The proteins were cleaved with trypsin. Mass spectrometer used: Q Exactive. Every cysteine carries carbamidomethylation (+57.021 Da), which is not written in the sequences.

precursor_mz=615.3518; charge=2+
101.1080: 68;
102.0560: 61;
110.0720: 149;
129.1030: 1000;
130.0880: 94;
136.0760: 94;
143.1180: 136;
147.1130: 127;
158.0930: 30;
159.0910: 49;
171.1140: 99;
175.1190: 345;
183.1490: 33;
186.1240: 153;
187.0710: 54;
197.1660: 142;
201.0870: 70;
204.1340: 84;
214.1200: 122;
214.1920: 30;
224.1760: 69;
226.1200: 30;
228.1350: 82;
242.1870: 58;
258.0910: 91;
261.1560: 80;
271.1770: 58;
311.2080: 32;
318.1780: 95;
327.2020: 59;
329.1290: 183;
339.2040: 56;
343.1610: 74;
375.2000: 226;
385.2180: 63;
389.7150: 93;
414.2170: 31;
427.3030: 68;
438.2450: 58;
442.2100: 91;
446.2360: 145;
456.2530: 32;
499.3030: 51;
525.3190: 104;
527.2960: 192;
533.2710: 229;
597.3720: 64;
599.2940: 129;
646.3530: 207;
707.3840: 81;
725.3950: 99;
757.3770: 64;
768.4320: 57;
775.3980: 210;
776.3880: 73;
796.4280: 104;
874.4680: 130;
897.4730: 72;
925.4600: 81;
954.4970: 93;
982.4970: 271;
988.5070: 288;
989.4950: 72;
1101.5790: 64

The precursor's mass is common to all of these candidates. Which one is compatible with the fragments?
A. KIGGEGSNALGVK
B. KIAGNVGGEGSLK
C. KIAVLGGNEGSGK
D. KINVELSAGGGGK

The answer is D, KINVELSAGGGGK.

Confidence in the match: strong, 90%
Fragment annotation: 101.1080 is a1 | 102.0560 is E immonium | 129.1030 is y1-H2O | 130.0880 is y1-NH3 | 147.1130 is y1 | 186.1240 is y2-H2O | 204.1340 is y2 | 214.1920 is a2 | 224.1760 is b2-H2O | 242.1870 is b2 | 261.1560 is y3 | 318.1780 is y4 | 327.2020 is int(INV) | 339.2040 is b3-NH3 | 343.1610 is int(NVE) | 375.2000 is y5 | 446.2360 is y6 | 533.2710 is y7 | 646.3530 is y8 | 775.3980 is y9 | 874.4680 is y10 | 988.5070 is y11